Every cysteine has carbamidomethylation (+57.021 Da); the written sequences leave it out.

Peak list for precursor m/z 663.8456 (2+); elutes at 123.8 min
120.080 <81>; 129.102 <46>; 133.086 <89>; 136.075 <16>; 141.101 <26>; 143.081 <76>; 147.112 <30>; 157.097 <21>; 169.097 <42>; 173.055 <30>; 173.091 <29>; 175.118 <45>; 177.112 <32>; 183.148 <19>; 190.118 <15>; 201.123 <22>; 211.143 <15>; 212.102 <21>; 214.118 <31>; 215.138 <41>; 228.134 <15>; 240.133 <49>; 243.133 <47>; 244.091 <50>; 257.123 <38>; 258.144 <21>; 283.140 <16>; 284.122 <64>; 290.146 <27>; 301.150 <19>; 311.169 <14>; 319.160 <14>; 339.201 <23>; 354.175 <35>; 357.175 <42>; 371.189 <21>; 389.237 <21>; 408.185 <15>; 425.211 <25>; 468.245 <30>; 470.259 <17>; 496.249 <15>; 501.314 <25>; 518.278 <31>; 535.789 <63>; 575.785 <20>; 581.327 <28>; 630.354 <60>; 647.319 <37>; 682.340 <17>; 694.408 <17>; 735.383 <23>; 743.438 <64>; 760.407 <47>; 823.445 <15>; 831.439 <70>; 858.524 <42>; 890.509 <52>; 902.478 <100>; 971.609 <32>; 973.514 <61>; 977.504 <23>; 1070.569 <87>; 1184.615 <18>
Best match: [Carbamyl]-VNPAAALEELEK - 99%
Chemical formula: C57H95N15O21 | Calculated monoisotopic mass: 1325.6827 Da | Mass error: -4.6 ppm | Intensity explained: 41% | Bonds covered: 10 of 11 | Neutral mass: 1325.677 Da | Stretches of unproven order: L10-E11
Identified fragments: 129.102: y1-H2O | 143.081: b1 | 147.112: y1 | 214.118: internal-AAA | 240.133: internal-PAA | 257.123: b2 | 258.144: y2-H2O | 283.140: internal-NPA | 311.169: internal-PAAA | 354.175: b3 | 389.237: y3 | 408.185: b4-NH3 | 425.211: b4 | 496.249: b5 | 518.278: y4 | 535.789: y10 2+ | 647.319: y5 | 760.407: y6 | 831.439: y7 | 902.478: y8 | 973.514: y9 | 1070.569: y10 | 1184.615: y11

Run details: Species sampled: Homo sapiens. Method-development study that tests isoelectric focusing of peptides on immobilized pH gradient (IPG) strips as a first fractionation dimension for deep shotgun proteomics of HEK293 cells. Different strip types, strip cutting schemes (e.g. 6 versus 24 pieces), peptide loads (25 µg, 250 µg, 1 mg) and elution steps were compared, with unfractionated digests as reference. Sample details: run type: fraction series; strain: HEK293; material: cells; dose: 1 mg peptide; fraction: 01. Protease used: trypsin. Peptide fragmentation: HCD.